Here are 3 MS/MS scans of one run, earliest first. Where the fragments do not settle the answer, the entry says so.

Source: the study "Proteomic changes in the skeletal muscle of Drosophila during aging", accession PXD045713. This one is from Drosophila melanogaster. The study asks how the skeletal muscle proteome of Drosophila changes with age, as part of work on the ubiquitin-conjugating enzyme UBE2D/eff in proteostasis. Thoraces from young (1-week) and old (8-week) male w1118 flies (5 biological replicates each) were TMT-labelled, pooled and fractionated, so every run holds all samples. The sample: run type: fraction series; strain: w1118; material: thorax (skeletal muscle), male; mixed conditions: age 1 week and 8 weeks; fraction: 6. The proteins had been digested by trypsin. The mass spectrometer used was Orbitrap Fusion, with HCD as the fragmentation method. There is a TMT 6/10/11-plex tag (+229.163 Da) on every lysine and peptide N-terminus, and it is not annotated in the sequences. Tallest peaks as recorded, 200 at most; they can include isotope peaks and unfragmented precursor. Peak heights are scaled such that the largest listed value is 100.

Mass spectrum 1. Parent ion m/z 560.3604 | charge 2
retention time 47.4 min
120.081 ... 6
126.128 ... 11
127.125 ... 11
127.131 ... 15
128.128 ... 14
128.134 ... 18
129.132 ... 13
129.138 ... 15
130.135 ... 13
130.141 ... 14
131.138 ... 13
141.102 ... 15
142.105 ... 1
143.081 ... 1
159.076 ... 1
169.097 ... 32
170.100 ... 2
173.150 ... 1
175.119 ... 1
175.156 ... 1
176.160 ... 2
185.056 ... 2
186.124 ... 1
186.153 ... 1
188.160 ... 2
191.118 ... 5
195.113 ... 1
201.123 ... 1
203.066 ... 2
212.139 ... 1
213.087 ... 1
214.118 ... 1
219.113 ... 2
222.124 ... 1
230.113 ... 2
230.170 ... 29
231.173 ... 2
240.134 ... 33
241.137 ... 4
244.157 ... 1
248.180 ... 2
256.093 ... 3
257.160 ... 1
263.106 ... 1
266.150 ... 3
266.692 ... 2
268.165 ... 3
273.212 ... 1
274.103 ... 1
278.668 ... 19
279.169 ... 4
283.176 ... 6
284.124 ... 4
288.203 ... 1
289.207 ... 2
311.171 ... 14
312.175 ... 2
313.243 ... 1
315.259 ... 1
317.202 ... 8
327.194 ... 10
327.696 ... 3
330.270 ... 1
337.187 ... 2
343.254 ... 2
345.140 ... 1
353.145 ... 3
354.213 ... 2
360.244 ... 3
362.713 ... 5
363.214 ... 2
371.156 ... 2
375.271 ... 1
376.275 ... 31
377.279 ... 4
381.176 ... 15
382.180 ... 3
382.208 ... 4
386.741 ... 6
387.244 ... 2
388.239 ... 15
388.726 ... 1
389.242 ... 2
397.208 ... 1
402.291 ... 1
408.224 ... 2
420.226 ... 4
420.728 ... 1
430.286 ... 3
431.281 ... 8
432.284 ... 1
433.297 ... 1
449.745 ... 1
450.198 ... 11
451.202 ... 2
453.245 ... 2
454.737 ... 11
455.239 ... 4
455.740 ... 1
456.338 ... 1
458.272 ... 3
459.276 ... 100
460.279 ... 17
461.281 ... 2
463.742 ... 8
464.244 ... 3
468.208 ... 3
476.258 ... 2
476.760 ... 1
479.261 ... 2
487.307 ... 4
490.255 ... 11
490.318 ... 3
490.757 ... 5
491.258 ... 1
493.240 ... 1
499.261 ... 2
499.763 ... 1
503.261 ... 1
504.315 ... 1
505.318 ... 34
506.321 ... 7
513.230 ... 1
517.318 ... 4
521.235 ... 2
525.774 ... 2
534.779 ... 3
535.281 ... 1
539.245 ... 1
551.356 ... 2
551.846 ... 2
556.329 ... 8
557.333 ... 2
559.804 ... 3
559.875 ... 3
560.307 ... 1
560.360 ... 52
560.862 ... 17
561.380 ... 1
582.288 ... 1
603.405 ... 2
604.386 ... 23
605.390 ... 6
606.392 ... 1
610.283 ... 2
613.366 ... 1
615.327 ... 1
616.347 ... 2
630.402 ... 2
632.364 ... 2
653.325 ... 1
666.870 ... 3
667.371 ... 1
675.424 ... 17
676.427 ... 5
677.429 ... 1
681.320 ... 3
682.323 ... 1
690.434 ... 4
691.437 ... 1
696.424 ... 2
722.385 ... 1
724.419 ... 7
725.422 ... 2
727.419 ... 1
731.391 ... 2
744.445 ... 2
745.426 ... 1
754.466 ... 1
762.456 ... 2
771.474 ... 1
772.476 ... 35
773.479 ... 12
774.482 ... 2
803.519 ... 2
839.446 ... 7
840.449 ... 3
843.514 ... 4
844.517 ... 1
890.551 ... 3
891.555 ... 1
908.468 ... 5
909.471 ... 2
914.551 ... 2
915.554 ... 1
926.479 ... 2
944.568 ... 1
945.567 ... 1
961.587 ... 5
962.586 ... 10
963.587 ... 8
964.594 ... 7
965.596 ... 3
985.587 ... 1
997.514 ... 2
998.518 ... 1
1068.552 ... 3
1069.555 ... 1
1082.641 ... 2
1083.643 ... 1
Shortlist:
1. LSSLGGK [30%]
Fragment assignments: 376.275: y1, 433.297: y2, 490.318: y3, 603.405: y4, 690.434: y5, 343.254: b1, 430.286: b2, 517.318: b3, 630.402: b4, 744.445: b6, 315.259: a1, 402.291: a2, 551.356: precursor-18^2+, 551.846: precursor-17^2+, 560.360: precursor^2+, 230.170: whole tag, 126.128: tag reporter, 127.125: tag reporter, 127.131: tag reporter, 128.128: tag reporter, 128.134: tag reporter, 129.132: tag reporter, 129.138: tag reporter, 130.135: tag reporter, 130.141: tag reporter, 131.138: tag reporter, 231.173: whole tag iso1, 377.279: y1 iso1, 560.862: precursor^2+ iso1, 691.437: y5 iso1

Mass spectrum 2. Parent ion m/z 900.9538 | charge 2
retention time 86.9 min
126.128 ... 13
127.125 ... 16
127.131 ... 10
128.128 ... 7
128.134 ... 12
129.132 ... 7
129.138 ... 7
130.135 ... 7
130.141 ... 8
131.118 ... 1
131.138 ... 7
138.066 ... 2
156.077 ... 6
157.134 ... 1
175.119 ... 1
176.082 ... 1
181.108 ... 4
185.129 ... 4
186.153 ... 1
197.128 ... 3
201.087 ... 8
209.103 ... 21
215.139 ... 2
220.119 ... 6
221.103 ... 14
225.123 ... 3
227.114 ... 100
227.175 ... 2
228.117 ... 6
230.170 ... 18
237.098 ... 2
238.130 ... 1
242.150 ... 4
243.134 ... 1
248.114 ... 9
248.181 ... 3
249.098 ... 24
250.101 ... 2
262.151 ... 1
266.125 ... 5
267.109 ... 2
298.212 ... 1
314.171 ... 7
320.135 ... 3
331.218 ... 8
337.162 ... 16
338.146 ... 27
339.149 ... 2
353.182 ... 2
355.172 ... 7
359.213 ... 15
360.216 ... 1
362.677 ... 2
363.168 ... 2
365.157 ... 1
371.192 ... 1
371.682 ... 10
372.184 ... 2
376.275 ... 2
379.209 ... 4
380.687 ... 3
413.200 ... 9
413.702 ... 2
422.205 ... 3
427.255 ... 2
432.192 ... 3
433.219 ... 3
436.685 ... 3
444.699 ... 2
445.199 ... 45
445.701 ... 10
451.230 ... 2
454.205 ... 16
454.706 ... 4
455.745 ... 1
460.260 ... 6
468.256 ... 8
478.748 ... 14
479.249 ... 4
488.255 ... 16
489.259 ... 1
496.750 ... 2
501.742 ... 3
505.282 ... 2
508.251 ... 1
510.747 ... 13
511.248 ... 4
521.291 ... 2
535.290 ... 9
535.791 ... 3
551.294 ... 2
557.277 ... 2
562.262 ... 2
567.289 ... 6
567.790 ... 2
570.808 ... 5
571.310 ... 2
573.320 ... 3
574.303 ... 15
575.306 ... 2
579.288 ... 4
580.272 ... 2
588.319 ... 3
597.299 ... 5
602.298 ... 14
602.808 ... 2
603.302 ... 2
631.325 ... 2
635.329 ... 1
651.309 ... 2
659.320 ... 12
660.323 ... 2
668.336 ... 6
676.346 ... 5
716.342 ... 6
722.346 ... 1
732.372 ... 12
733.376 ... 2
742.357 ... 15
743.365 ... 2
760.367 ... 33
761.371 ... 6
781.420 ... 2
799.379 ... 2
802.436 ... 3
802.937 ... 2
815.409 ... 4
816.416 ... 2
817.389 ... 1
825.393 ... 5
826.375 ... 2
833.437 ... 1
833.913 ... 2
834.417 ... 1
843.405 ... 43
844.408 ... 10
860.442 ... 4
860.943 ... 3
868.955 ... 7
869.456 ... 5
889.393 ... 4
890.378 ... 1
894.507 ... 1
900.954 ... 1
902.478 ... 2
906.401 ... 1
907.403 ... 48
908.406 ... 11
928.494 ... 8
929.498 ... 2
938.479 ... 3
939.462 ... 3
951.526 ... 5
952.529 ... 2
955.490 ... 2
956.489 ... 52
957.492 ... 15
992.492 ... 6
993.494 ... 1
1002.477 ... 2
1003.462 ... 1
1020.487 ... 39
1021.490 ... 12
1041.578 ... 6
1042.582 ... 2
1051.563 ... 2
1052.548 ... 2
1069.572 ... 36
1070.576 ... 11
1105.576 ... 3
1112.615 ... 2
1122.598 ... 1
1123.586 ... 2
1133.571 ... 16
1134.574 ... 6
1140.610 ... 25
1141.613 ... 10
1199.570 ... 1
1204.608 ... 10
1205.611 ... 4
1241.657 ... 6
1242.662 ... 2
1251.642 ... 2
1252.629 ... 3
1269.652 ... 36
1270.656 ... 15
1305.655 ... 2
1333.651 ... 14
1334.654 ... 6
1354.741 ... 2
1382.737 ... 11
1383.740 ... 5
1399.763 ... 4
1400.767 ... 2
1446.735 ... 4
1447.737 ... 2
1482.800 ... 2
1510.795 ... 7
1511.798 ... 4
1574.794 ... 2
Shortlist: unknown

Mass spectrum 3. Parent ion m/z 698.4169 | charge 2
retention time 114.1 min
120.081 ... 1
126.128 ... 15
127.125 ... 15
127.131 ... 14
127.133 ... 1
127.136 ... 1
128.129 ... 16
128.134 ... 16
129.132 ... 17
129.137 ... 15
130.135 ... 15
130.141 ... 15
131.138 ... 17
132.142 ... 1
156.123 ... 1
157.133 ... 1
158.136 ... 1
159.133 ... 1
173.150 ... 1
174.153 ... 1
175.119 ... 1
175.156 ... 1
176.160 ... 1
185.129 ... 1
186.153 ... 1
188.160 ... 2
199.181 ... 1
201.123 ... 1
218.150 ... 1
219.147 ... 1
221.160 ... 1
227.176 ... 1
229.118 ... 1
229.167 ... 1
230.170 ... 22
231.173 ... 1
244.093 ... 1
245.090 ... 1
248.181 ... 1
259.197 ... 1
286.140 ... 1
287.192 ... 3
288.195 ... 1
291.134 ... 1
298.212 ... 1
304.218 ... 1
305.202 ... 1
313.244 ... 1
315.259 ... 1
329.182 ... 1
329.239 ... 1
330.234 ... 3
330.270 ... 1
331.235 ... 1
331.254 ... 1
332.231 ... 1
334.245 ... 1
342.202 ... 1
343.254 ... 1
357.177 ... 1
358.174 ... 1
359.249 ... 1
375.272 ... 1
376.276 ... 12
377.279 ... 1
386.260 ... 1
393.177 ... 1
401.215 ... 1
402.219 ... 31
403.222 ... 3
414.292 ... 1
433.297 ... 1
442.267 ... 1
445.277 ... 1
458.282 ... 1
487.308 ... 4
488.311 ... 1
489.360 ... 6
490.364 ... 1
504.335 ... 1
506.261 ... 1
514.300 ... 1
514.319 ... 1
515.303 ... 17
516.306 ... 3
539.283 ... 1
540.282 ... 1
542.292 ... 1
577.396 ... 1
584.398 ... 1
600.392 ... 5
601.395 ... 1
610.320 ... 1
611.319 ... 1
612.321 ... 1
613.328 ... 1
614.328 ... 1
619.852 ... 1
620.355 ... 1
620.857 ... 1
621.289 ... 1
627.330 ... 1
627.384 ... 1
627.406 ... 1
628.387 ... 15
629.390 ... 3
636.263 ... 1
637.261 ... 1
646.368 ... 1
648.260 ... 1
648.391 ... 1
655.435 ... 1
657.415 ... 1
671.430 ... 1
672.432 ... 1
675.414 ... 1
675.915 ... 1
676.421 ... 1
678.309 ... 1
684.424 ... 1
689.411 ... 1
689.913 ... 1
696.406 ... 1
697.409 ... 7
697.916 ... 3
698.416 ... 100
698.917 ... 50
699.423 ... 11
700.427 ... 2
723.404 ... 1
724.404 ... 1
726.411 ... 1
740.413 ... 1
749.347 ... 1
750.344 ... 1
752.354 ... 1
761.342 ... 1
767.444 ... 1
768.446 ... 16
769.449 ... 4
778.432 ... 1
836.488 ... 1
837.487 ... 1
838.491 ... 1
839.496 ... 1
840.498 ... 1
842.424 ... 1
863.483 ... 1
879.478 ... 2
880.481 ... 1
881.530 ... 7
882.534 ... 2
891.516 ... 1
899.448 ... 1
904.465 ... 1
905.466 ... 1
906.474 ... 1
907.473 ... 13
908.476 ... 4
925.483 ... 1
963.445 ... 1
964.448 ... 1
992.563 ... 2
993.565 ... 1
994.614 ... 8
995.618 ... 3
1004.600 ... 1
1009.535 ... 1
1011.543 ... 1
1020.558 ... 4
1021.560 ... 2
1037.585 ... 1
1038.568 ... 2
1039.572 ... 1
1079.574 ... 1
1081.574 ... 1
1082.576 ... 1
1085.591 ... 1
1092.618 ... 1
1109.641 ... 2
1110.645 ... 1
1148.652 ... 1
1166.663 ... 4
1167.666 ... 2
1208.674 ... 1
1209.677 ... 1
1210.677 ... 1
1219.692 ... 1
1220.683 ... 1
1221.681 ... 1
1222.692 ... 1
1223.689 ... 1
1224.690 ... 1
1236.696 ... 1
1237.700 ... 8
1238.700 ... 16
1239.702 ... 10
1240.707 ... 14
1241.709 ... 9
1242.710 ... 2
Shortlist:
1. GDLFSTGLK [50%]
Fragment assignments: 376.276: y1, 489.360: y2, 881.530: y6, 994.614: y7, 1109.641: y8, 287.192: b1, 402.219: b2, 515.303: b3, 907.473: b7, 1020.558: b8, 359.249: y1-17, 1092.618: y8-17, 259.197: a1, 487.308: a3, 879.478: a7, 992.563: a8, 689.411: precursor-18^2+, 698.416: precursor^2+, 201.123: internal-DL-28, 229.118: internal-DL, 393.177: internal-FSTG, 120.081: F immonium, 230.170: whole tag, 126.128: tag reporter, 127.125: tag reporter, 127.131: tag reporter, 127.133: tag reporter, 127.136: tag reporter, 128.129: tag reporter, 128.134: tag reporter, 129.132: tag reporter, 129.137: tag reporter, 130.135: tag reporter, 130.141: tag reporter, 131.138: tag reporter, 132.142: tag reporter iso1, 231.173: whole tag iso1, 288.195: b1 iso1, 377.279: y1 iso1, 403.222: b2 iso1, 488.311: a3 iso1, 490.364: y2 iso1, 516.306: b3 iso1, 689.913: precursor-18^2+ iso1, 698.917: precursor^2+ iso1, 699.423: precursor^2+ iso2, 880.481: a7 iso1, 882.534: y6 iso1, 908.476: b7 iso1, 993.565: a8 iso1, 995.618: y7 iso1, 1021.560: b8 iso1, 1110.645: y8 iso1